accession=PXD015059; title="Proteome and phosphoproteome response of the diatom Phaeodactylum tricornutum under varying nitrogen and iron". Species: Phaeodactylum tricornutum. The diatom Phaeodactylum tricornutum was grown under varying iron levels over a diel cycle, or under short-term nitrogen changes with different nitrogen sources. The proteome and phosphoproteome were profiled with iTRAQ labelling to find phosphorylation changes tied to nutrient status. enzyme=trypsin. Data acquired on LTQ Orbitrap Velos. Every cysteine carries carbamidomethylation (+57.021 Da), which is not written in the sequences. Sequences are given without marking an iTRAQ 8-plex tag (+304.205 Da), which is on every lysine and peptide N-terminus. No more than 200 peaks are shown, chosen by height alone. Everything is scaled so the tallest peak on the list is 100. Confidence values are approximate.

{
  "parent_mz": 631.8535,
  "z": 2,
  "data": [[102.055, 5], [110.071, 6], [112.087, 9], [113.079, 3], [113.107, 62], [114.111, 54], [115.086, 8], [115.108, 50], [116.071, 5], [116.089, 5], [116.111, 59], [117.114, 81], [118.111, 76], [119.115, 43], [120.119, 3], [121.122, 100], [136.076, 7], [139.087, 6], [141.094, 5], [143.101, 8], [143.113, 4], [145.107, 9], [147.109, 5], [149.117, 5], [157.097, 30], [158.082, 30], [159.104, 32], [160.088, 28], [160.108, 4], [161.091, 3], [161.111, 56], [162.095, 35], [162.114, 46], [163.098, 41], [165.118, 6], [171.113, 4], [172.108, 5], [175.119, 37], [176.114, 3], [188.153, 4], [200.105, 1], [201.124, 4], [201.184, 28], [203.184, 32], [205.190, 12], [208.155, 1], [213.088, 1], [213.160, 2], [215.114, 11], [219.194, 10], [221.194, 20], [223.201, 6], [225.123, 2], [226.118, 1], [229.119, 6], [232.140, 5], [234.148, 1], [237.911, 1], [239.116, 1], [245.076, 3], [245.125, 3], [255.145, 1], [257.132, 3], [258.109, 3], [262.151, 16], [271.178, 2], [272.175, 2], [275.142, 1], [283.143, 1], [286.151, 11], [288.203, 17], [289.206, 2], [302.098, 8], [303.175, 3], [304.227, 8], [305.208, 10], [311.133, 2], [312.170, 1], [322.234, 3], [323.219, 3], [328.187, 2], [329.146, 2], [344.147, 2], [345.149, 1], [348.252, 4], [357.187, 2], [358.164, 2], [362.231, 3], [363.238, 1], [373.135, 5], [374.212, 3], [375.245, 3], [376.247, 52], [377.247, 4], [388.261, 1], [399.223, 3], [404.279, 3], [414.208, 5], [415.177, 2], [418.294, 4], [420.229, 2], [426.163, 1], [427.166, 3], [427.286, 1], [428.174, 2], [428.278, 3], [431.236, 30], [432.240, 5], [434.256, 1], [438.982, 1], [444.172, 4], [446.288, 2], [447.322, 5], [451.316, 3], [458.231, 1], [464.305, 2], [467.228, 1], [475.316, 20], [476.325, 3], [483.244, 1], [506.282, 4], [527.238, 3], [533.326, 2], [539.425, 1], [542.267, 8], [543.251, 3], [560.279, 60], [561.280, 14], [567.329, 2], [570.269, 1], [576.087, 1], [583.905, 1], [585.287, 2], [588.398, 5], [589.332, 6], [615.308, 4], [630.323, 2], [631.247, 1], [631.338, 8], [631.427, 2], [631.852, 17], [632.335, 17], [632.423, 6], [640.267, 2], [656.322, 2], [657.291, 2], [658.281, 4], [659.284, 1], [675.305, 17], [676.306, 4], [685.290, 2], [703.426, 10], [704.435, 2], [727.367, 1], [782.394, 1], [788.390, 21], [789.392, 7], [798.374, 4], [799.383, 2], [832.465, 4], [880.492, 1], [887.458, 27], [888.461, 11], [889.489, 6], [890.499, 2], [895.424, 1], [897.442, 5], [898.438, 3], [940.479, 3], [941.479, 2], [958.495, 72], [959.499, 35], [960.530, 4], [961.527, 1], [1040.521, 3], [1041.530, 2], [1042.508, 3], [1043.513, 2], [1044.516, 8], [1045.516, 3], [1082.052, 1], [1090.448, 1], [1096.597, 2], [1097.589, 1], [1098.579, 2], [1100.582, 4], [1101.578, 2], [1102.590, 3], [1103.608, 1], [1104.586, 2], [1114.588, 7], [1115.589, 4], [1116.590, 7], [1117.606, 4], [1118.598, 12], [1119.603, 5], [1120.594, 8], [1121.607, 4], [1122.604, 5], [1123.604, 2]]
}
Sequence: AVLDEGAAGR - 0.99
Modified residues: only the fixed ones
Molecular formula: C46[13C]7H91N16[15N]O18
Calculated mass: 1261.6933 Da
Bond coverage: 9 of 9
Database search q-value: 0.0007
Organism: Phaeodactylum tricornutum
Residues the ladder does not order: none
Peak identities: [(121.122, "reporter"), (117.114, "reporter"), (118.111, "reporter"), (113.107, "reporter"), (560.279, "y6"), (116.111, "reporter"), (114.111, "reporter"), (376.247, "b1"), (115.108, "reporter"), (119.115, "reporter"), (175.119, "y1"), (431.236, "y5"), (887.458, "y9"), (788.390, "y8"), (475.316, "b2"), (631.852, "p^2"), (675.305, "y7"), (561.280, "y6 isotope"), (286.151, "y3-17"), (888.461, "y9 isotope"), (215.114, "y2-17"), (703.426, "b4"), (112.087, "immonium R-17"), (302.098, "internal-DEG"), (542.267, "y6-18"), (789.392, "y8 isotope"), (889.489, "b6"), (232.140, "y2"), (414.208, "y5-17"), (373.135, "internal-DEGA"), (447.322, "a2"), (588.398, "b3"), (102.055, "immonium E"), (432.240, "y5 isotope"), (348.252, "a1"), (676.306, "y7 isotope"), (658.281, "y7-17"), (377.247, "b1 isotope"), (832.465, "b5"), (960.530, "b7"), (303.175, "y3"), (258.109, "internal-EGA"), (120.119, "reporter"), (374.212, "y4"), (543.251, "y6-17"), (704.435, "b4 isotope"), (357.187, "y4-17"), (328.187, "internal-VLD"), (329.146, "y7-18^2"), (890.499, "b6 isotope"), (657.291, "y7-18"), (659.284, "y7-17 isotope"), (961.527, "b7 isotope")]